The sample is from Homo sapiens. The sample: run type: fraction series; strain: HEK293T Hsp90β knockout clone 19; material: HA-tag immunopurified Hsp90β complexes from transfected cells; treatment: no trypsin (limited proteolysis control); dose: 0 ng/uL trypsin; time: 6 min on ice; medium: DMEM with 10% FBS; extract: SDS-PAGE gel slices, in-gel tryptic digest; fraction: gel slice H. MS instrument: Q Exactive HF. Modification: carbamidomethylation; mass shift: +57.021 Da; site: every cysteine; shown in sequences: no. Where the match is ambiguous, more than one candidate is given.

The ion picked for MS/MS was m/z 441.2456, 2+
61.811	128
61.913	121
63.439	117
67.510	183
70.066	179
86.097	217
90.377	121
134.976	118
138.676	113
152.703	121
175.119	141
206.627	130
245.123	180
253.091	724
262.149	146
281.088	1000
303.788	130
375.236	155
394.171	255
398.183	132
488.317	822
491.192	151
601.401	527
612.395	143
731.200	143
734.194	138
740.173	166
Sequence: S[Phospho]ILLLSR
Confidence: 30%
Other possibilities: S[Phospho]LLILSR [30%]; S[Phospho]LLLLSR [30%]
Observed mass: 880.477 Da
Fragment annotation (top candidate): imm L/I at 86.097, y1 at 175.119, y2-NH3 at 245.123, a2 at 253.091, y2 at 262.149, b2 at 281.088, y3 at 375.236, b3 at 394.171, y4 at 488.317, y5 at 601.401